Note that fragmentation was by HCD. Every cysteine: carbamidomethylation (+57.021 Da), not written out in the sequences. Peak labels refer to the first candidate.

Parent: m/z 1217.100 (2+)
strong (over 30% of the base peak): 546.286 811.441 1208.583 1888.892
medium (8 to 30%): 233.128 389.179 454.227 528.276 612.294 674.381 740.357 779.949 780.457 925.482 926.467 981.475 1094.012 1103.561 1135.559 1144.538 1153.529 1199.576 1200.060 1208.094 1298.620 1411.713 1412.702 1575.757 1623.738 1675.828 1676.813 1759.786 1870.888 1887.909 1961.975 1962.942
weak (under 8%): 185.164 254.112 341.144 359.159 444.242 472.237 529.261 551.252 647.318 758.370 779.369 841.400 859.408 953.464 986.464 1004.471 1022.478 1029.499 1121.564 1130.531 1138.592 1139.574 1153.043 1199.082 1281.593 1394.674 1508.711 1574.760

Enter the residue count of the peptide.
22 residues in total.

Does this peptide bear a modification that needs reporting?
None.

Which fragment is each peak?
ion	m/z
y5	546.29
precursor-NH3²⁺	1208.58
y7	811.44
precursor-H2O²⁺	1208.09
b17	1887.91
y6	674.38
y11	1298.62
b11	1135.56
y8	925.48
b16	1759.79
y12	1411.71
b17-NH3	1870.89
y14	1675.83
b7-H2O	612.29
y17²⁺	981.48
y17	1961.98
y13 13C	1575.76
y5-H2O	528.28
b8-H2O	740.36
b5-H2O	454.23
y13	1574.76
b5	472.24
a5	444.24
b10	1022.48
b9	859.41
y10	1138.59
b9-H2O	841.40
b10-H2O	1004.47
b14	1508.71
y13-NH3²⁺	779.37
b4-H2O	341.14
b6	529.26
b4	359.16
y11-NH3	1281.59
y18-NH3²⁺	1029.50
y12-NH3	1394.67
b8	758.37
b3-H2O	254.11
y10-NH3	1121.56

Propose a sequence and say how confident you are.
PSSSLGTQTYICNVNHKPSNTK
Estimated probability: 0.99
Close rivals: nothing close

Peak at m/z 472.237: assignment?
The peak at m/z 472.237 is b5: the first 5 residues (PSSSL), charge 1+.

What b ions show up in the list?
b4, b5, b6, b8, b9, b10, b11, b14, b16 and b17.

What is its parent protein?
Immunoglobulin gamma-1 heavy chain (P0DOX5), residues 191 to 212; number of other genes with the same peptide: 1.